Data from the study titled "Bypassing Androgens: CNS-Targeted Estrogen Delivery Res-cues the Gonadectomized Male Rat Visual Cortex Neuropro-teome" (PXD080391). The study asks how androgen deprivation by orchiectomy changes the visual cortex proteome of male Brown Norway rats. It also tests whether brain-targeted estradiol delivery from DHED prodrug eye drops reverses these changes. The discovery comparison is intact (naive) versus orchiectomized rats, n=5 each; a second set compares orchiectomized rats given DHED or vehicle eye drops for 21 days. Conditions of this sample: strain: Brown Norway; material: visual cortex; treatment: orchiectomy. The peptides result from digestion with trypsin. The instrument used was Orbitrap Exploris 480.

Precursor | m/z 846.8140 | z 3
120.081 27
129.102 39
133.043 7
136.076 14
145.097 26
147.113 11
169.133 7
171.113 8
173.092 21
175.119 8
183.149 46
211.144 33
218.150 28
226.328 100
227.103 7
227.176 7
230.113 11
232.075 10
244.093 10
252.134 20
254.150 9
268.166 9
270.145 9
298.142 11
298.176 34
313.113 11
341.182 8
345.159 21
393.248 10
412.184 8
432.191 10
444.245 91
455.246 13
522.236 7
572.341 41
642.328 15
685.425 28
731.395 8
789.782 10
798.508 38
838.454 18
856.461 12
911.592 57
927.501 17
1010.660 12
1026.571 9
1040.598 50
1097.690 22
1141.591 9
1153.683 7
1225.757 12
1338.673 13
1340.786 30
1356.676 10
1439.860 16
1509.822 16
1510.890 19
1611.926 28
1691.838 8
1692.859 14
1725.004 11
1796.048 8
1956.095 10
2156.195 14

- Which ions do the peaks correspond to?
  {"y1": 147.113, "y2": 218.150, "y4": 444.245, "y5": 572.341, "y6": 685.425, "y7": 798.508, "y8": 911.592, "y9": 1010.660, "y10": 1097.690, "y11": 1225.757, "y12": 1340.786, "y13": 1439.860, "y14": 1510.890, "y15": 1611.926, "y16": 1725.004, "y17": 1796.048, "y18": 1956.095, "y20": 2156.195, "b2": 173.092, "b3": 270.145, "b9": 927.501, "y1-H2O": 129.102, "y19-NH3^2+": 1026.571, "b3-H2O": 252.134, "a2": 145.097, "internal AV": 171.113, "internal PL-CO": 183.149, "internal PL": 211.144, "internal PE": 227.103, "internal LL": 227.176, "internal C(+57.02)A": 232.075, "internal DQ": 244.093, "internal PEA": 298.142, "internal PLS": 298.176, "internal LC(+57.02)A": 345.159, "internal SLC(+57.02)A": 432.191, "internal PLSLC(+57.02)A": 642.328, "imm(C(cam))": 133.043}

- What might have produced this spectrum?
  * ATPLSLC(+57.02)ALTAVDQSVLLLKPEAK (99%)